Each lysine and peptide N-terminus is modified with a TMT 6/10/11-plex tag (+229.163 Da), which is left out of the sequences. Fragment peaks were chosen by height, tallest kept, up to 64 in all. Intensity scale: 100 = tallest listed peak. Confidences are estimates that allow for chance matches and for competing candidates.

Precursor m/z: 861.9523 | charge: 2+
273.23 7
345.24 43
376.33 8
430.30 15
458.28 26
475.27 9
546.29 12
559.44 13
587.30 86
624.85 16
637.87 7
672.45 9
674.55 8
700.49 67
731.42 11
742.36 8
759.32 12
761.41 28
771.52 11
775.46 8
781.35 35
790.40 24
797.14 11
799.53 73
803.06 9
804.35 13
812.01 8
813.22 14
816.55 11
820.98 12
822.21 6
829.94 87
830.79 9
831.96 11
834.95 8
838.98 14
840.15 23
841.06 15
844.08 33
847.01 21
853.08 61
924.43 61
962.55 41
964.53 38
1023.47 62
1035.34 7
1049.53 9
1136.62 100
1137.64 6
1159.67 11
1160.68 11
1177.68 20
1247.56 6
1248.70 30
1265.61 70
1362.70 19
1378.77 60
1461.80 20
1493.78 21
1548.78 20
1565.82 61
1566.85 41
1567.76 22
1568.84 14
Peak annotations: [(475.27, "y4"), (546.29, "y5"), (674.55, "y6"), (761.41, "y7"), (924.43, "y8"), (1023.47, "y9"), (1136.62, "y10"), (1265.61, "y11"), (1378.77, "y12"), (345.24, "b1"), (458.28, "b2"), (587.30, "b3"), (700.49, "b4"), (799.53, "b5"), (962.55, "b6"), (1049.53, "b7"), (1177.68, "b8"), (1248.70, "b9"), (1362.70, "b10"), (1461.80, "b11"), (1548.78, "b12"), (1247.56, "y11-18"), (1159.67, "b8-18"), (430.30, "a2"), (559.44, "a3"), (672.45, "a4"), (771.52, "a5"), (853.08, "precursor-18^2+"), (1137.64, "y10 iso1")]
First choice: DIELVM(+31.99)SQANVSR
Confidence: 90%
Formula: C68[13C]4H124N19[15N]O26S
Mass error: +4.6 ppm
Matched intensity: 60%
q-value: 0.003

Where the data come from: Organism of origin: Homo sapiens. Enzyme used for proteolysis: trypsin. The mass spectrometer used was Orbitrap Fusion Lumos, with CID as the fragmentation method. Low-resolution MS/MS; allow 0.5 m/z on fragment masses.